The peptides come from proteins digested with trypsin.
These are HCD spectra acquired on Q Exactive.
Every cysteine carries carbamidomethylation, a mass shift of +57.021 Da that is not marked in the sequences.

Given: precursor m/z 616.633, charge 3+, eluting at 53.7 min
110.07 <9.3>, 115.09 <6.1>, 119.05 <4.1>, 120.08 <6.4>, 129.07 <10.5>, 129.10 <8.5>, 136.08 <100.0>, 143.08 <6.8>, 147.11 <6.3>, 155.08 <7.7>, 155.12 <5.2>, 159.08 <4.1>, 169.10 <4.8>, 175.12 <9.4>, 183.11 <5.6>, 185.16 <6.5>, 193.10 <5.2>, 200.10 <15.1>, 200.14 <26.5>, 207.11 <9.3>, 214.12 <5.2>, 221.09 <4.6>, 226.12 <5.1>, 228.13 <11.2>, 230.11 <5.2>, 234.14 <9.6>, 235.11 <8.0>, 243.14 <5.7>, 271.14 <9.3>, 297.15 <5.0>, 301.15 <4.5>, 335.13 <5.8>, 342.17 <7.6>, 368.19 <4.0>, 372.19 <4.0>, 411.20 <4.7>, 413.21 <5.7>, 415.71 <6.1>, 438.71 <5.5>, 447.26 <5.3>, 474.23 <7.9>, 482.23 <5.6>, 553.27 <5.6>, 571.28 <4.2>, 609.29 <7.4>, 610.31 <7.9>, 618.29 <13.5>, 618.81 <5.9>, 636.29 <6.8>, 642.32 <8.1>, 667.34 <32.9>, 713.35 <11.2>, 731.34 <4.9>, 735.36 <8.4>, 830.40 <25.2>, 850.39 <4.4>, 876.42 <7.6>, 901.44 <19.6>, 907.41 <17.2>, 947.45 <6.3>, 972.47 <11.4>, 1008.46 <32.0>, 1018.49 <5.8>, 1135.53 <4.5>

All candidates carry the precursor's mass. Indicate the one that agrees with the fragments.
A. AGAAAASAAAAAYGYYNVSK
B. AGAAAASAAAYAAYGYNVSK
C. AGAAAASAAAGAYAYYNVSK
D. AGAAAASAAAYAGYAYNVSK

Chosen: B (AGAAAASAAAYAAYGYNVSK).

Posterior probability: 0.99
Explained peaks: 147.11 is y1 +K | 234.14 is y2 +S | 447.26 is y4 +NV | 610.31 is y5 +Y | 667.34 is y6 +G | 830.40 is y7 +Y | 415.71 is y7++ | 901.44 is y8 +A | 972.47 is y9 +A | 1135.53 is y10 +Y | 129.07 is b2 +AG | 200.10 is b3 +A | 271.14 is b4 +A | 342.17 is b5 +A | 413.21 is b6 +A | 571.28 is b8 +SA | 642.32 is b9 +A | 713.35 is b10 +A | 876.42 is b11 +Y | 947.45 is b12 +A | 1018.49 is b13 +A | 129.10 is y1-H2O | 297.15 is y5-NH3++ | 482.23 is b7-H2O | 553.27 is b8-H2O | 243.14 is a4 | 115.09 is AA-CO internal | 143.08 is AA internal | 159.08 is AS internal | 193.10 is YG-CO internal | 207.11 is AY-CO internal | 214.12 is NV internal | 221.09 is YG internal | 230.11 is AAS internal | 235.11 is AY internal | 301.15 is NVS internal | 335.13 is GYN internal | 136.08 is Y immonium